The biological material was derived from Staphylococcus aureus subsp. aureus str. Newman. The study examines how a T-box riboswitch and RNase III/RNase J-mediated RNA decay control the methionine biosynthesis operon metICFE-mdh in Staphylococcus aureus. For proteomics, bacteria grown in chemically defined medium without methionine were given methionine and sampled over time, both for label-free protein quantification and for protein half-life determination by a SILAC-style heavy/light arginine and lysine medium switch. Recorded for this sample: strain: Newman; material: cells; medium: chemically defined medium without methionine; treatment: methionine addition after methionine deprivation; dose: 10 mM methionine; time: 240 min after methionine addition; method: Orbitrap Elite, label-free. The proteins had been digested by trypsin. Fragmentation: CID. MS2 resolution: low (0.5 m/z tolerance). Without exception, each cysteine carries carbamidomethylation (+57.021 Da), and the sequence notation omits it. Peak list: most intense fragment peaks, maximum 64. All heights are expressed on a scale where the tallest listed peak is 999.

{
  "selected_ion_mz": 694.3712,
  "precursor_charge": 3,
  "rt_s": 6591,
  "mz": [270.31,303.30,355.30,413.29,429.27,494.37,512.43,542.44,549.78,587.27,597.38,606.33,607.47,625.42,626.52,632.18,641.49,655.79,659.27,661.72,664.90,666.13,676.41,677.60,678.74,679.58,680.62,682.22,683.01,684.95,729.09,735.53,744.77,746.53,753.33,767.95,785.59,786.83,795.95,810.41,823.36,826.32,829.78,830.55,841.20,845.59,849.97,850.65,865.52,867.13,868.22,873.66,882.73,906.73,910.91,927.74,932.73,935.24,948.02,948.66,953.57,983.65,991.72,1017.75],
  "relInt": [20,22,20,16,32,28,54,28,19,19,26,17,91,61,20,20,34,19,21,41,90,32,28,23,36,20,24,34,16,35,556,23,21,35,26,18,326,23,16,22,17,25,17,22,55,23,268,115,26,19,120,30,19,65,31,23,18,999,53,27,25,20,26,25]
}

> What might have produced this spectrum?
VLGLELGADDYVTKPFSTR
Probability: 0.99
Other possibilities: none

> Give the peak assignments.
y13++ (729.09); y14++ +L (785.59); y15++ +E (849.97); b5 (512.43); b6 +L (625.42); b7 +G (682.22); b8 +A (753.33); b9 +D (868.22); y10++ or y5 (607.47); y11++ or b13-H2O++ (664.90); y17++ or y8 (935.24); b6 isotope (626.52)

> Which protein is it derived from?
Transcriptional regulatory protein WalR (walR, A6QD57), residues 89 to 107.

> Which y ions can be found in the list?
y13, y14 and y15.